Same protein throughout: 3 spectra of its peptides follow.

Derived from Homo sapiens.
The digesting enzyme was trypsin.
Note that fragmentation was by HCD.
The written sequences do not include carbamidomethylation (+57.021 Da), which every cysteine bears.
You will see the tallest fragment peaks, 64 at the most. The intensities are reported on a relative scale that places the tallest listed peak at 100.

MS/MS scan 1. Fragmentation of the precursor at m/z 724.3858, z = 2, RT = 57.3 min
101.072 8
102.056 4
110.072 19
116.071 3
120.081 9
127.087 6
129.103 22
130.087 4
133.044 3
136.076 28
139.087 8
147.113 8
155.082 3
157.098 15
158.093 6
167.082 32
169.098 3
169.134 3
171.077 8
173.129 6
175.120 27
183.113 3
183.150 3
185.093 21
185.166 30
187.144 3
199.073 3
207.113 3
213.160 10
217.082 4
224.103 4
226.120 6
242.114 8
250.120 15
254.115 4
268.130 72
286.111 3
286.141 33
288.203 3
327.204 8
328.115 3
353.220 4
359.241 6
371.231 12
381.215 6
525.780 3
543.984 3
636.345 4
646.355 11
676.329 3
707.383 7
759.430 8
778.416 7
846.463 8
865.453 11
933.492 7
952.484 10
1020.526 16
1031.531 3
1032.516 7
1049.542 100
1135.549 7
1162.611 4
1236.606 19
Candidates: {"PSTLPSSAAGYQLR": 0.99}
Ion assignments: y10 1049.542, b3-H2O 268.130, b3 286.141, b2-H2O 167.082, imm(Y) 136.076, y1 175.120, b2 185.093, a2 157.098, y8 865.453, y9 952.484, imm(Q) 101.072, y6 707.383, y7 778.416, b11 1032.516, y1-NH3 158.093, b4-H2O 381.215, y5 636.345, y11 1162.611, y10-H2O 1031.531, y2 288.203

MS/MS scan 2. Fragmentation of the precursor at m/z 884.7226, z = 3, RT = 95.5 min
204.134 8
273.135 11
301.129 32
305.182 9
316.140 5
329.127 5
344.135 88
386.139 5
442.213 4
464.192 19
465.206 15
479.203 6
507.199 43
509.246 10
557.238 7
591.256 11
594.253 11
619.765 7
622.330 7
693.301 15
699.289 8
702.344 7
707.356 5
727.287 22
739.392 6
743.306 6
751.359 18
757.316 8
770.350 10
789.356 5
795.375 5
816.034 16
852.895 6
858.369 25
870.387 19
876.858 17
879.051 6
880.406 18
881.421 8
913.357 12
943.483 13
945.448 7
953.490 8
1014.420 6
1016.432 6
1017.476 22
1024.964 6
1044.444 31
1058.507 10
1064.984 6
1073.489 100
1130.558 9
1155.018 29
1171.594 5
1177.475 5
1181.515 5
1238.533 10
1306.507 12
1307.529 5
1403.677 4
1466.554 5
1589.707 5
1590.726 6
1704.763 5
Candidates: {"[Carbamyl]-YHYPCAIDADCLLHEENFSVR": 0.99}
Ion assignments: y18 2+ 1073.489, b2 344.135, b3 507.199, HY internal 301.129, y19 2+ 1155.018, y8 1017.476, y7 880.406, y20 3+ 816.034, HY-CO internal 273.135, y19 3+ 770.350, y8 2+ 509.246, y9 1130.558, y5 622.330, y11 2+ 702.344, PCAID internal 557.238, a3 479.203, y18-NH3 2+ 1064.984, p-NH3 3+ 879.051, y14 2+ 852.895, y17 2+ 1024.964, y13 2+ 795.375, a2 316.140, y14 1704.763, PCA internal 329.127, y11 1403.677, PCAI internal 442.213

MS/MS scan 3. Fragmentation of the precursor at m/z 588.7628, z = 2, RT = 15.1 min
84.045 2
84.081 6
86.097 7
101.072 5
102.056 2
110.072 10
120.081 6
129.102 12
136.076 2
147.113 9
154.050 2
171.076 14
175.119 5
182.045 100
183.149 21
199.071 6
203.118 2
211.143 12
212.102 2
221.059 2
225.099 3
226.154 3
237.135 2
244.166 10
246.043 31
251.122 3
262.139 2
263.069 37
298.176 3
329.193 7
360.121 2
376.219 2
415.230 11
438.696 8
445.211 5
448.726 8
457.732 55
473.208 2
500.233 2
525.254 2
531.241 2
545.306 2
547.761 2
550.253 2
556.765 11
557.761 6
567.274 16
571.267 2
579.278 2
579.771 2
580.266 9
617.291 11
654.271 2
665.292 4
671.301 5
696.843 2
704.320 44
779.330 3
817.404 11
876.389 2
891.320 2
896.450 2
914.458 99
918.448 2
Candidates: {"DM[Oxidation]PLSSDGNPK": 0.99}
Ion assignments: y9 914.458, y9 2+ 457.732, y7 704.320, b2 263.069, PL-CO internal 183.149, PL internal 211.143, y1-H2O 129.102, p-CH4SO 2+ 556.765, y8 817.404, y4 415.230, y6 617.291, y2 244.166, y1 147.113, y9-H2O 2+ 448.726, imm(L/I) 86.097, b2-CH4SO 199.071, imm(K-NH3) 84.081, a4 445.211, PLS internal 298.176, y2-H2O 226.154, y9-H2O 896.450, PLSSD internal 500.233, b3 360.121, NP internal 212.102, b4 473.208

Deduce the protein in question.
Transcription factor 20 (TCF20, Q9UGU0).